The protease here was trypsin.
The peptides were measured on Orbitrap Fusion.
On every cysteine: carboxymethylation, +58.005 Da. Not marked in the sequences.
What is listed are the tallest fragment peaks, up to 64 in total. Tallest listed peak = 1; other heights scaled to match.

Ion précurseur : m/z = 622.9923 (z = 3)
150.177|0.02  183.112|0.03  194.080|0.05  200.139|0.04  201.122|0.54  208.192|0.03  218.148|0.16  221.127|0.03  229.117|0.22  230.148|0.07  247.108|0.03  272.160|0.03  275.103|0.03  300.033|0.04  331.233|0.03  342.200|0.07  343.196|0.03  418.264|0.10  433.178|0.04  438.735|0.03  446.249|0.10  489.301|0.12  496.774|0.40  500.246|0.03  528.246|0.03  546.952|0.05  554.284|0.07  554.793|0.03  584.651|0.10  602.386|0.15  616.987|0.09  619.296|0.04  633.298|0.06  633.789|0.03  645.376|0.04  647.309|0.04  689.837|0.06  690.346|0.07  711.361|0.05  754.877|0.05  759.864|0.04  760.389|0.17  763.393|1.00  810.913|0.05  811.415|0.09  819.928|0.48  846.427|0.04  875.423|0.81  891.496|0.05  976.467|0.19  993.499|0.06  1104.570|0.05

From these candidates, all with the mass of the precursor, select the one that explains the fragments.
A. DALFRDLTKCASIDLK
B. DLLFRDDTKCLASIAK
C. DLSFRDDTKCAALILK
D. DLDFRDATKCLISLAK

Option B. Compare the matched b and y ions: 1 for A, 20 for B, 2 for C and 6 for D.

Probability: 0.99
Peak labels: 200.139 y2-H2O, 201.122 a2, 218.148 y2, 229.117 b2, 230.148 int TK, 247.108 int CL-CO, 272.160 int LAS, 275.103 int CL, 331.233 y3, 342.200 b3, 343.196 int ASIA, 418.264 y4, 446.249 y8^2, 489.301 y5, 496.774 y9^2, 546.952 y14^3, 554.284 y10^2, 584.651 y15^3, 602.386 y6, 616.987 precursor-H2O^3, 633.298 b10^2, 645.376 b5, 689.837 b11^2, 754.877 y13-NH3^2, 759.864 b13-H2O^2, 760.389 b6, 763.393 y7, 810.913 y14-H2O^2, 811.415 y14-NH3^2, 819.928 y14^2, 875.423 b7, 891.496 y8, 976.467 b8, 1104.570 b9